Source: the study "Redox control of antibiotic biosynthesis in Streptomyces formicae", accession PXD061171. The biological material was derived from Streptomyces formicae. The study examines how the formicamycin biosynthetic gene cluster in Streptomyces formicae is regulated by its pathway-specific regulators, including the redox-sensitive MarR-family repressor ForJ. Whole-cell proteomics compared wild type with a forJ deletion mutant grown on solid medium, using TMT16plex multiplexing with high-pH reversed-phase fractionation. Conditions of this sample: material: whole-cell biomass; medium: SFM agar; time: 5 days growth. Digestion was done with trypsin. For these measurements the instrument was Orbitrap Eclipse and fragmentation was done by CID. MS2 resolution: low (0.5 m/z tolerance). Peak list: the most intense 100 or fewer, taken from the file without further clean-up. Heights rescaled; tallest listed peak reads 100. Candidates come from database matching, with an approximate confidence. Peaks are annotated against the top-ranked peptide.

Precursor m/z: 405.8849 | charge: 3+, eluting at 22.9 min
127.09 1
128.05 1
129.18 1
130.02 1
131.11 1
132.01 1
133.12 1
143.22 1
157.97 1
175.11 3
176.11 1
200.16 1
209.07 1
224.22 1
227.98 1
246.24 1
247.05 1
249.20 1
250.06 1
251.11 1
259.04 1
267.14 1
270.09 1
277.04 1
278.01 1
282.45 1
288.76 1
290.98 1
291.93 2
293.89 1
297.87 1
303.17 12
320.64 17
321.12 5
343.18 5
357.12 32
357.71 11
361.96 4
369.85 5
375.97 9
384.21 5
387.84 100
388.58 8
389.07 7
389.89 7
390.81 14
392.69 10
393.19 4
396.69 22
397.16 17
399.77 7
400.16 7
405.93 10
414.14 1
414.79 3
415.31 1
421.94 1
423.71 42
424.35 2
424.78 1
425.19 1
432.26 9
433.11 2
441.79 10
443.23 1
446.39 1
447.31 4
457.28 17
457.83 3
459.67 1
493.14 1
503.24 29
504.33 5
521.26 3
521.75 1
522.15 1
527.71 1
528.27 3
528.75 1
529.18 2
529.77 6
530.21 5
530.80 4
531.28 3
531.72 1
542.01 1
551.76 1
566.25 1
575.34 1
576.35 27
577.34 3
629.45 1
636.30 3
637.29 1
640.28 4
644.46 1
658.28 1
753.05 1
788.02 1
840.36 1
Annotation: y1 = 175.11; y2 = 303.17; y5++ = 320.64; b4++ = 357.12; b5++ = 392.69; y3 = 432.26; y3 isotope = 433.11; b2 = 447.31; b6++ = 457.28; y4 = 503.24; y4 isotope = 504.33; b7++ = 521.26; b3 = 576.35; b3 isotope = 577.34; y5 = 640.28
First choice: (tmtpro)-AAEHAEQR (very high)
Matched intensity: 32% | From protein: Ribosomal silencing factor RsfS (rsfS, A0A291Q8A2) | Residues: 128-135 | Organism: Streptomyces formicae | Measured neutral mass: 1214.633 Da | Order not shown by the fragments: A1-A2